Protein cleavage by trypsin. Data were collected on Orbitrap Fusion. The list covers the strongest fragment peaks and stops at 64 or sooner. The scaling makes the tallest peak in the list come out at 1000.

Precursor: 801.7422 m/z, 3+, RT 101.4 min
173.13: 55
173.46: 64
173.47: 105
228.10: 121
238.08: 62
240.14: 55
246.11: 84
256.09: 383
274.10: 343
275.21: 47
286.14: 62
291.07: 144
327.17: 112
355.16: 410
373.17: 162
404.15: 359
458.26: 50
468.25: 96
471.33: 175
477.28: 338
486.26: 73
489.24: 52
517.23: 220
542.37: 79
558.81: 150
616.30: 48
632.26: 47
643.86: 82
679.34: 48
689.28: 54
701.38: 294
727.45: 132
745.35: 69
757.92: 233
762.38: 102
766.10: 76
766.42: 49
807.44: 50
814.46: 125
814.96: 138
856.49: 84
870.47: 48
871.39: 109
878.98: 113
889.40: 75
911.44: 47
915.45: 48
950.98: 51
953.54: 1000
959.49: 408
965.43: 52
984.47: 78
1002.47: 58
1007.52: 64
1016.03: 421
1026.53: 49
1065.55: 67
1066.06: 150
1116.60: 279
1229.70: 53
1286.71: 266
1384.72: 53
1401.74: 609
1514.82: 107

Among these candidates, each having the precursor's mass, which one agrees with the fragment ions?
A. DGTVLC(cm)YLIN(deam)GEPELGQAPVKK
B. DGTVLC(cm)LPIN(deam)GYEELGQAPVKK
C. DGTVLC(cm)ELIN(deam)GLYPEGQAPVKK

The answer is C. Matched b and y ions stand at 11 for A, 11 for B and 25 for C.

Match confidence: 99%
Peak identities: 275.21: y2, 471.33: y4, 542.37: y5, 727.45: y7, 856.49: y8, 953.54: y9, 477.28: y9²⁺, 1116.60: y10, 558.81: y10²⁺, 1229.70: y11, 1286.71: y12, 643.86: y12²⁺, 1401.74: y13, 701.38: y13²⁺, 1514.82: y14, 757.92: y14²⁺, 814.46: y15²⁺, 878.98: y16²⁺, 959.49: y17²⁺, 1016.03: y18²⁺, 274.10: b3, 373.17: b4, 486.26: b5, 889.40: b8, 1002.47: b9, 1384.72: y13-NH3, 870.47: y16-NH3²⁺, 950.98: y17-NH3²⁺, 1007.52: y18-NH3²⁺, 256.09: b3-H2O, 355.16: b4-H2O, 468.25: b5-H2O, 871.39: b8-H2O, 984.47: b9-H2O, 246.11: a3, 458.26: a5, 286.14: IN(deam)G internal, 291.07: C(cm)E internal, 404.15: LC(cm)E internal, 517.23: LC(cm)EL internal, 814.96: y15²⁺+i